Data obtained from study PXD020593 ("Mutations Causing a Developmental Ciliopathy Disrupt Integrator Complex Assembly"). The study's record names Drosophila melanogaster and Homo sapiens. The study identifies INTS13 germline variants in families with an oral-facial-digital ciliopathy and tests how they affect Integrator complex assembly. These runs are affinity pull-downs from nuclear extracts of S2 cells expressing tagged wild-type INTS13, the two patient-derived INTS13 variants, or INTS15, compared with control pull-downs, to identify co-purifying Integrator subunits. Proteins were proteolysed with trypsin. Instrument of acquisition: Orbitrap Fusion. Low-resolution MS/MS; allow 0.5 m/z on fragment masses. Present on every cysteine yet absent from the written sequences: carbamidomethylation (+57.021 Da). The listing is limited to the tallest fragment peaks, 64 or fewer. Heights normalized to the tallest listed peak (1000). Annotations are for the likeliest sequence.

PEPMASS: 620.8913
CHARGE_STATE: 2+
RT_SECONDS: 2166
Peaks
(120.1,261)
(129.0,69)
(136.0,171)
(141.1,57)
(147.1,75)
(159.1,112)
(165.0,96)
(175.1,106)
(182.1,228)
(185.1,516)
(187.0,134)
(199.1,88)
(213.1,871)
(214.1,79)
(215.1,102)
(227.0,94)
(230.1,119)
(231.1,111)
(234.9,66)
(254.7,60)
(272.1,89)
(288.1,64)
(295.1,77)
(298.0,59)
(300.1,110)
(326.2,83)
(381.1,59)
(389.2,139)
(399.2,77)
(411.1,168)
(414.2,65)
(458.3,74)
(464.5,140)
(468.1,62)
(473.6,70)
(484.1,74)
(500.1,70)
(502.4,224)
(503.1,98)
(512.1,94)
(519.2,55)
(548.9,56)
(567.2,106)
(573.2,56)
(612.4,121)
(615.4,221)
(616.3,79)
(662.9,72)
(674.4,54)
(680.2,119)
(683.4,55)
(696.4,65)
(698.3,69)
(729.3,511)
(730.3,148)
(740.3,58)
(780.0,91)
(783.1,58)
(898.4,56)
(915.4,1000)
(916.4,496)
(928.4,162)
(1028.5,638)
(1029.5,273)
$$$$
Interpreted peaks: 175.1 -> y1+, 288.1 -> y2+, 389.2 -> y3+, 502.4 -> y4+, 615.4 -> y5+, 729.3 -> y6+, 915.4 -> y7+, 458.3 -> y7++, 1028.5 -> y8+, 213.1 -> b2+, 326.2 -> b3+, 898.4 -> y7-NH3+, 185.1 -> a2+, 159.1 -> Imm-W, 616.3 -> y5+ isotope, 730.3 -> y6+ isotope, 916.4 -> y7+ isotope, 1029.5 -> y8+ isotope
Peptide call: VLIWNLLTLR
Est. probability: 99%
Modifications: none | Chemical formula: C60H101N15O13 | Calculated mass: 1239.7703 Da | Precursor error: -1.8 ppm | Matched intensity: 57% | Bond coverage: 8 of 9 | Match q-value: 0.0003 | Taxon: Drosophila melanogaster | Order not shown by the fragments: V1-L2